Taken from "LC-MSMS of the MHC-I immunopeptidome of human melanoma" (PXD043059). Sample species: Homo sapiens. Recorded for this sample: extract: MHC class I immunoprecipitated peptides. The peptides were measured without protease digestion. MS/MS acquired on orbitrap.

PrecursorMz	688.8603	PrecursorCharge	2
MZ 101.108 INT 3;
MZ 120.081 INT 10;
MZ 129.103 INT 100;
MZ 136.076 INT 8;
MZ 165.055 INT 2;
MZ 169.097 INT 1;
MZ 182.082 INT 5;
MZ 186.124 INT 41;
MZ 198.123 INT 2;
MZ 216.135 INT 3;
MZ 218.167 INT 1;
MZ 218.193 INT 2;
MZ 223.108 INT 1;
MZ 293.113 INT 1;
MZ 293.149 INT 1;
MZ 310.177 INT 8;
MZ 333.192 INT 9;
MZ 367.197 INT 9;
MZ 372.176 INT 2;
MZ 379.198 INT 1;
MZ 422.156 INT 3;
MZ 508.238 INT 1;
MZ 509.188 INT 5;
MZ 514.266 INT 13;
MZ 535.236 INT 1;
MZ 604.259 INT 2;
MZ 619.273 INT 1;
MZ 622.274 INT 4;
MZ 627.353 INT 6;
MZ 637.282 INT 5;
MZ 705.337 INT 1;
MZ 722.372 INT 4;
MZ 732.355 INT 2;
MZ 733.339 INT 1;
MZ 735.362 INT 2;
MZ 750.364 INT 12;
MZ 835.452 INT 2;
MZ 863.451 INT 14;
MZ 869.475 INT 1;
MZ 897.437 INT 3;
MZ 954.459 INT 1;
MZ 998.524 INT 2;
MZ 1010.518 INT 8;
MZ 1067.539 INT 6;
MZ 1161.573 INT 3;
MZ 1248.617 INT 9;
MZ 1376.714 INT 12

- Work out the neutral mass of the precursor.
  1375.706 Da, which is the difference m/z − 1.00728 multiplied by 2.

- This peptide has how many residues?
  Number of residues: 11.

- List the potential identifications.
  {"KSYEEIIFGKY": 0.99}

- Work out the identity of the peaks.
  a1 = 101.108 | imm. F = 120.081 | imm. Y = 136.076 | y1 = 182.082 | int. GK = 186.124 | b2-H2O = 198.123 | b2 = 216.135 | int. YE = 293.113 | y2-NH3 = 293.149 | y2 = 310.177 | int. FGK = 333.192 | y3 = 367.197 | int. EEI = 372.176 | b3 = 379.198 | int. YEE = 422.156 | b4 = 508.238 | int. SYEE = 509.188 | y4 = 514.266 | int. YEEI = 535.236 | b5-H2O = 619.273 | y5 = 627.353 | b5 = 637.282 | a6 = 722.372 | b6-H2O = 732.355 | b6-NH3 = 733.339 | b6 = 750.364 | a7 = 835.452 | b7 = 863.451 | y7 = 869.475 | y8 = 998.524 | b8 = 1010.518 | b9 = 1067.539 | y9 = 1161.573 | y10 = 1248.617 | precursor = 1376.714

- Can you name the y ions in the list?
  y1, y2, y3, y4, y5, y7, y8, y9 and y10.

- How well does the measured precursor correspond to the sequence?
  The theoretical value, m/z 688.8585, yields a relative error of +2.7 ppm.